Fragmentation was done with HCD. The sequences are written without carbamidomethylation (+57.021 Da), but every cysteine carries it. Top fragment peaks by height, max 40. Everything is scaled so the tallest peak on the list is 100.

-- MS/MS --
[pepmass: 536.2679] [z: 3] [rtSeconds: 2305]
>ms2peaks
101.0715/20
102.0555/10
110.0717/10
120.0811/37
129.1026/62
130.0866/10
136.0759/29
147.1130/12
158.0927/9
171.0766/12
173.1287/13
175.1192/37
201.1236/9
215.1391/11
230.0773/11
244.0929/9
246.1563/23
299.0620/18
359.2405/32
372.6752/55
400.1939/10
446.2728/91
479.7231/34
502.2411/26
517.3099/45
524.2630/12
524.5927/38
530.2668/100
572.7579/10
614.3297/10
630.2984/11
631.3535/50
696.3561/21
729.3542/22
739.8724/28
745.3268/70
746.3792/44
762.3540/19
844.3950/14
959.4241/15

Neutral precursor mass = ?
1605.782 Da, from (m/z − 1.00728) × 3.

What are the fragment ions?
[(175.12, "y(1)"), (246.16, "y(2)"), (359.24, "y(3)"), (446.27, "y(4)"), (517.31, "y(5)"), (631.35, "y(6)"), (746.38, "y(7)"), (696.36, "y(12)^2"), (739.87, "y(13)^2"), (762.35, "b(6)"), (158.09, "y(1)-17"), (614.33, "y(6)-17"), (729.35, "y(7)-17"), (502.24, "b(4)-17"), (630.30, "b(5)-17"), (745.33, "b(6)-17"), (372.68, "b(6)-18^2"), (844.40, "b(7)-17"), (959.42, "b(8)-17"), (479.72, "b(8)-18^2"), (572.76, "b(10)-17^2"), (101.07, "a(1)"), (530.27, "prec-18^3"), (173.13, "int. SL-28"), (201.12, "int. SL"), (230.08, "int. DN"), (244.09, "int. QD"), (400.19, "int. RQD"), (120.08, "imm. F")]

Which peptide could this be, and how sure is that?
{"QSFRQDVDNASLAR": "99%"}

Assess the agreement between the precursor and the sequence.
Calculation gives m/z 536.2693, hence an error of -2.5 ppm.

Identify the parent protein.
Vimentin (VIM, P08670), residues 204 to 217.